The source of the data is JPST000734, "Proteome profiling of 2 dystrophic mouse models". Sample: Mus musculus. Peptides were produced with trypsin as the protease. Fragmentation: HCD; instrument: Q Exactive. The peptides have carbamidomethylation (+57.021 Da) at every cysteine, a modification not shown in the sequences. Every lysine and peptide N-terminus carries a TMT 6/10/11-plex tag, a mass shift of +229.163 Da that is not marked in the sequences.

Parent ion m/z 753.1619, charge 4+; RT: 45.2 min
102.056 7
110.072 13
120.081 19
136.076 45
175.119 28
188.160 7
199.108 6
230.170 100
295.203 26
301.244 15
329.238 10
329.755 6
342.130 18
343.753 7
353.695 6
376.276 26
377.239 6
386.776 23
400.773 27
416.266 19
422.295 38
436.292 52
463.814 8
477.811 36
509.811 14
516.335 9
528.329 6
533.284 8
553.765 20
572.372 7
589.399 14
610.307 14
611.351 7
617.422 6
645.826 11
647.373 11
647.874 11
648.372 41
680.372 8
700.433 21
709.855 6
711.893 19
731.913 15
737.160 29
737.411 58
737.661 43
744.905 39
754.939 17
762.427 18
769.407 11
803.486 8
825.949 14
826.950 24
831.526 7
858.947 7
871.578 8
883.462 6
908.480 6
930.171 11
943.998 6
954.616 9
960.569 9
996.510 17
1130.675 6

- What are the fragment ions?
  175.12 [y(1)+ +R], 589.40 [y(3)+ +GK], 295.20 [y(3)++], 831.53 [y(5)+ +IE], 416.27 [y(5)++], 960.57 [y(6)+ +E], 1130.68 [y(8)+ +AV], 647.37 [y(9)++ +Y], 711.89 [y(10)++ +E], 769.41 [y(11)++ +D], 825.95 [y(12)++ +I], 883.46 [y(13)++ +D], 996.51 [y(15)++ +PE], 329.24 [b(1)+ +V], 343.75 [b(2)++ +K], 400.77 [b(3)++ +N], 871.58 [b(4)+ +A], 436.29 [b(4)++], 509.81 [b(5)++ +M[+15.9949]], 680.37 [b(8)++ +PED], 858.95 [b(11)++ +IDE], 572.37 [y(3)-NH3+], 700.43 [y(4)-H2O+], 954.62 [b(5)-CH4SO+], 301.24 [a(1)+], 737.16 [prec-CH4SO++++], 342.13 [int. PED], 102.06 [immonium E], 136.08 [immonium Y], 230.17 [intact tag], 647.87 [y(9)++ isotope], 737.41 [prec-CH4SO++++ isotope], 737.66 [prec-CH4SO++++ 2nd isotope]

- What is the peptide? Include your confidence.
  VKNAM[+15.9949]PEDIDEYAVEIEGKR
Chance of being right: 0.99

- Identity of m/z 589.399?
  The ion at m/z 589.399 is y(3)+, corresponding to the last 3 residues (GKR), charge 1+.